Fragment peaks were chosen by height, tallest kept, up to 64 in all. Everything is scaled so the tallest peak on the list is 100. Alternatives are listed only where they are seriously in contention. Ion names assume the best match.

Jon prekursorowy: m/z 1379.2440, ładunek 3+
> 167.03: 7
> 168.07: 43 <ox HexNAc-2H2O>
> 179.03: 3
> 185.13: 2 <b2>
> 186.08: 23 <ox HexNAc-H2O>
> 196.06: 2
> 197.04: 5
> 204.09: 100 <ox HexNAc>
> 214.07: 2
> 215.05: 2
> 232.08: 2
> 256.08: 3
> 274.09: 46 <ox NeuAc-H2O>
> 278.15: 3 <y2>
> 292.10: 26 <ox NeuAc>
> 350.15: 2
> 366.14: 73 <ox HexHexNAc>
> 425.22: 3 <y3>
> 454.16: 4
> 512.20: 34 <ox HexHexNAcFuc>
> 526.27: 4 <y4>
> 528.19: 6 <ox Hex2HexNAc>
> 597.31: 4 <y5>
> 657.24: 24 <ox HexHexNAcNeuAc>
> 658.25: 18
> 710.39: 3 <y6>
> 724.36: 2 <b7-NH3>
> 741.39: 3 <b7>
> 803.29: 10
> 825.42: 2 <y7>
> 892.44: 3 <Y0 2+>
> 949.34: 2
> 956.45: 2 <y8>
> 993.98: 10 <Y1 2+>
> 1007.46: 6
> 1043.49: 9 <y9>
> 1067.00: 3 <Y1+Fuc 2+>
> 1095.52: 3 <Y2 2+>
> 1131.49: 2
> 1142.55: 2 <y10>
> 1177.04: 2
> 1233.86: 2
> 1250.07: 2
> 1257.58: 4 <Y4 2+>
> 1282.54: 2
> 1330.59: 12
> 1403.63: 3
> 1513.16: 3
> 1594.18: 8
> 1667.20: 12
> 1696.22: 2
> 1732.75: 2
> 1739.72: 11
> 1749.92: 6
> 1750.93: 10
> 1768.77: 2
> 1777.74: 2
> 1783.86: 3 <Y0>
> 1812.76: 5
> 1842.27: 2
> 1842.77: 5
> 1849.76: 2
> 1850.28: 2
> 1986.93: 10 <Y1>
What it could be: {"ALSQQN(+2350.83)VSMDLATFMK via the M+1 peak": "fairly confident"}
Theoretical neutral mass: 4133.6948 Da; Intensity explained: 73%; Cleavages seen: 10 of 15; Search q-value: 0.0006; Order taken from the database: A1-L2, S3-N6, M15-K16

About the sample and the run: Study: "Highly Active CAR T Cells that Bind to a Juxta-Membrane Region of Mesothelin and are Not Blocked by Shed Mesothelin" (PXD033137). The sample was obtained from Homo sapiens. Experimental condition: extract: anti-MSLN affinity-purified shed MSLN, trypsin digest; fraction: fraction 3. Enzyme: trypsin. The data come from Orbitrap Fusion.